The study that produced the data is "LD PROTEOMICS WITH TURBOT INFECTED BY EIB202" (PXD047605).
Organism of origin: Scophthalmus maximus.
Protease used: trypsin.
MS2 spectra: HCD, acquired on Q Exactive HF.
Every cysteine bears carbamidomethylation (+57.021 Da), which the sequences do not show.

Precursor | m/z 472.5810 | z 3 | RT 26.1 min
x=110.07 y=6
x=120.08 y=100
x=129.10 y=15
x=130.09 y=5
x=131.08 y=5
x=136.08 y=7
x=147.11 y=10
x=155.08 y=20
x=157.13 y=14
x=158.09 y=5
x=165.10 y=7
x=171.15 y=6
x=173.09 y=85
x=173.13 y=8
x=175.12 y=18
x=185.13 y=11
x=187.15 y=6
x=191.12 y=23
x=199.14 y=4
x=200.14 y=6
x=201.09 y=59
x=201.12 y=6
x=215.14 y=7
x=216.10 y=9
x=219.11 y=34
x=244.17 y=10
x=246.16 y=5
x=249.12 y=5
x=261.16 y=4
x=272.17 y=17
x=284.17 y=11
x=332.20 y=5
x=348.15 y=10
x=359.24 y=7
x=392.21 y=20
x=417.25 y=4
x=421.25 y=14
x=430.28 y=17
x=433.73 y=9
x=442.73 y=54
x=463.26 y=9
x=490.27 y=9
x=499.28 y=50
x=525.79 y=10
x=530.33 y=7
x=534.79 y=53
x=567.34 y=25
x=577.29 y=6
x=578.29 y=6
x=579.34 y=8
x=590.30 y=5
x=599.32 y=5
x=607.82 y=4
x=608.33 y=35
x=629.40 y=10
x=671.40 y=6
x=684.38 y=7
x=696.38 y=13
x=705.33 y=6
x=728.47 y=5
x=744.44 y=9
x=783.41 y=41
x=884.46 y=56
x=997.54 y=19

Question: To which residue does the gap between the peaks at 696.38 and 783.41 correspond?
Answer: The spacing comes out at 87.03. That corresponds to serine (S), residue mass 87.03.

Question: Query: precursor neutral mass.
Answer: Neutral mass = 3 × (m/z − 1.00728) = 1414.721 Da.

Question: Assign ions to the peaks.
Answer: y1 +R 175.12, y2 +A 246.16, y4 +AL 430.28, y5 +H 567.34, y5²⁺ 284.17, y6 +E 696.38, y7 +S 783.41, y7²⁺ 392.21, y8 +T 884.46, y8²⁺ 442.73, y9 +L 997.54, y9²⁺ 499.28, y10²⁺ +A 534.79, y11²⁺ +F 608.33, b2 +AE 201.09, b3 +F 348.15, y1-NH3 158.09, y8-H2O²⁺ 433.73, y9-H2O²⁺ 490.27, y10-H2O²⁺ 525.79, y11-H2O²⁺ 599.32, a2 173.09, int. AL-CO 157.13, int. AL 185.13, int. LT-CO 187.15, int. FA-CO 191.12, int. LT 215.14, int. FA 219.11, int. FAL 332.20, immonium H 110.07, immonium F 120.08

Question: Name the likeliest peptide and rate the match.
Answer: AEFALTSEHALAR [confident, 99%]

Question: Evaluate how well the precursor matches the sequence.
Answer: Compared with the calculated m/z (472.5808), the error amounts to +0.5 ppm.